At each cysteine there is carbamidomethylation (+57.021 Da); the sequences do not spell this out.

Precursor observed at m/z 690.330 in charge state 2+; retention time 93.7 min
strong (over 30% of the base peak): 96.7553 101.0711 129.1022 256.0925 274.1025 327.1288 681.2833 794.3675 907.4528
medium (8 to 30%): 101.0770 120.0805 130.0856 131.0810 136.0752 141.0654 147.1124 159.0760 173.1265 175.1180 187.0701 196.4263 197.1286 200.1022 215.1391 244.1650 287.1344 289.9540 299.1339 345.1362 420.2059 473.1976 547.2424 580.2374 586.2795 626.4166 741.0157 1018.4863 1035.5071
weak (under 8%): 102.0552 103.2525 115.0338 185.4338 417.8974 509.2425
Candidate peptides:
* ADSAQLITCSADK [almost certain, 99%]
Monoisotopic mass: 1378.6398 Da; Explained intensity: 74%; Backbone bonds with an ion: 9 of 12; Protein match: Uncharacterized protein (TRIADDRAFT_57716, B3S079); Protein positions: 248-260; Precursor neutral mass: 1378.645 Da; Residues the ladder does not order: A1-D2, S10-D12
What each peak is:
681.2833	y6
907.4528	y8
794.3675	y7
256.0925	b3-H2O
101.0711	imm(Q)
274.1025	b3
327.1288	b4-H2O
129.1022	y1-H2O
473.1976	b5
187.0701	b2
159.0760	a2
420.2059	y4
580.2374	y5
147.1124	y1
200.1022	internal AQ
197.1286	internal IT-H2O
215.1391	internal IT
287.1344	internal SAQ
345.1362	b4
1035.5071	y9
586.2795	b6
1018.4863	y9-NH3
130.0856	y1-NH3

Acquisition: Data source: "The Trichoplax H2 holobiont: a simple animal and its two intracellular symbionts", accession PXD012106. Species: Trichoplax sp. H2. Recorded for this sample: material: whole animals. Digestion of the proteins employed trypsin. Acquisition: HCD on Q Exactive.